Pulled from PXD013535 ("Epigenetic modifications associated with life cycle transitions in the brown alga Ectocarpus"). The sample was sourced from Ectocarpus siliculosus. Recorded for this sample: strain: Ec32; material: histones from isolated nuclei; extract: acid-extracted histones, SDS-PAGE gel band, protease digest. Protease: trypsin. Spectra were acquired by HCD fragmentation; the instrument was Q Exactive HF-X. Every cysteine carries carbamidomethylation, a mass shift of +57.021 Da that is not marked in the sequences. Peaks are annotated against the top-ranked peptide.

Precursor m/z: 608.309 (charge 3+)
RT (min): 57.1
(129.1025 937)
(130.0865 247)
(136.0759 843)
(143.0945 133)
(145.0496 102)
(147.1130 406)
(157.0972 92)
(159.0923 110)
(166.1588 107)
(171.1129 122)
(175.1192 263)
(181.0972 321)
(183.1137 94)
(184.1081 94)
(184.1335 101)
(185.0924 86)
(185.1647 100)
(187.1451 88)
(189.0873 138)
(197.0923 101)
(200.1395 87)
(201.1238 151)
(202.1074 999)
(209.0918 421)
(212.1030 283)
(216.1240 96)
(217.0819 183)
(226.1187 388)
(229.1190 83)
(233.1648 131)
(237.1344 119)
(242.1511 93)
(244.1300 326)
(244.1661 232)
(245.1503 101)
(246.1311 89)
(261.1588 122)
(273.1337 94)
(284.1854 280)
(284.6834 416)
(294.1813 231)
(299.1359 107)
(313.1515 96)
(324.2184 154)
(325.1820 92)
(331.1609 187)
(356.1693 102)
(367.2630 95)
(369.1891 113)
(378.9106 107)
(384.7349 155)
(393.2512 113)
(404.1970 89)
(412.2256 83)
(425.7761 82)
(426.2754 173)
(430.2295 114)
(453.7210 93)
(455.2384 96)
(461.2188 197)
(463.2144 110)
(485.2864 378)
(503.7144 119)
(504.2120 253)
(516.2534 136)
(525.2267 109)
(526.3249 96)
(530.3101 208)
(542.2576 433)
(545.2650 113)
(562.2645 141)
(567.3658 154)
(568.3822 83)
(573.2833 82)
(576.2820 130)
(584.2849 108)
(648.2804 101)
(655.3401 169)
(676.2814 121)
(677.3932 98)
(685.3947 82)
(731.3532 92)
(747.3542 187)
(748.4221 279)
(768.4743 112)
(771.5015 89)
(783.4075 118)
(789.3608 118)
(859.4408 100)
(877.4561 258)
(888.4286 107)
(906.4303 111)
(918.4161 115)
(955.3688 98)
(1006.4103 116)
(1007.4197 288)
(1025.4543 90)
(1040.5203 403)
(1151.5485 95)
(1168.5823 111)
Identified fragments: {"147.1130": "y1+", "294.1813": "y2+", "393.2512": "y3+", "530.3101": "y4+", "748.4221": "y6+", "877.4561": "y7+", "1040.5203": "y8+", "1168.5823": "y9+", "244.1300": "b2+", "331.1609": "b3+", "542.2576": "b5+", "655.3401": "b6+", "783.4075": "b7+", "129.1025": "y1-H2O+", "130.0865": "y1-NH3+", "859.4408": "y7-H2O+", "430.2295": "y7-H2O++", "1151.5485": "y9-NH3+", "576.2820": "y9-NH3++", "226.1187": "b2-H2O+", "313.1515": "b3-H2O+", "525.2267": "b5-NH3+", "299.1359": "SPN internal", "356.1693": "AFH internal", "455.2384": "AFHV internal", "136.0759": "imm Y"}
Putative IDs:
#1 DKSPNIQYEAFHVFK (prob. 0.99)
Modified residues: none
Chemical formula: C85H123N21O24
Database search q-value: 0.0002
Protein: Uncharacterized protein (Esi_0022_0177, D8LIL1)
Species: Ectocarpus siliculosus
Neutral mass: 1821.905 Da